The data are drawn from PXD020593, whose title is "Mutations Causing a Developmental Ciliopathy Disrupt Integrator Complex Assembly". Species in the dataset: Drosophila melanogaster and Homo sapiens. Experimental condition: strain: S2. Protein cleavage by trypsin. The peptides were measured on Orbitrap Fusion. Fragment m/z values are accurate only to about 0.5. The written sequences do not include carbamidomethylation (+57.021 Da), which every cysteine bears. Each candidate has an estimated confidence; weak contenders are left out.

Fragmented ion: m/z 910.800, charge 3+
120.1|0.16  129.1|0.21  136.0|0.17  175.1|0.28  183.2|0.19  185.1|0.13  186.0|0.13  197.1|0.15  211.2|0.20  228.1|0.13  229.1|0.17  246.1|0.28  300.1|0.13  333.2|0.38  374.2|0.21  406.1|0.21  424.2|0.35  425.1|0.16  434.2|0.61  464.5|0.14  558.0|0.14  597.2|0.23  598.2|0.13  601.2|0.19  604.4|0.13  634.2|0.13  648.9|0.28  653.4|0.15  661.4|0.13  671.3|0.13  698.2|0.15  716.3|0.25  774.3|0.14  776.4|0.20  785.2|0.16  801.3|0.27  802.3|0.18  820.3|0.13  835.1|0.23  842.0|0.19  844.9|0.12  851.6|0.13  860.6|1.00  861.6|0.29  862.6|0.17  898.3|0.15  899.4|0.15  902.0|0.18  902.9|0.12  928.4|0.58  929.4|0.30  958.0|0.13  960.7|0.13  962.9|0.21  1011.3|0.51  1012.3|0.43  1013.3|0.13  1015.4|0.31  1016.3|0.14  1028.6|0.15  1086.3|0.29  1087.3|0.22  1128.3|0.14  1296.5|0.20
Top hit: KDAICNVPLPPTQPLASPDDQVAQR, confident, 99%
Modified residues: only the fixed ones | Elemental formula: C117H192N34O39S | Monoisotopic mass: 2729.3807 Da | Explained intensity: 39% | Bond coverage: 11 of 24 | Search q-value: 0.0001 | Source protein: RE70333p (cg1316, Q9VZE4) | Neutral mass: 2729.378 Da
Marked peaks:
m/z 175.1: y1
m/z 374.2: y3
m/z 601.2: y5
m/z 648.9: y12++
m/z 716.3: y6
m/z 801.3: b7
m/z 802.3: b7 isotope
m/z 860.6: y16++
m/z 898.3: b8
m/z 902.0: b17++
m/z 928.4: y8
m/z 929.4: y8 isotope
m/z 1011.3: b9
m/z 1015.4: y9
m/z 1016.3: y9 isotope
m/z 1086.3: y10
m/z 1087.3: y10 isotope
m/z 1296.5: y12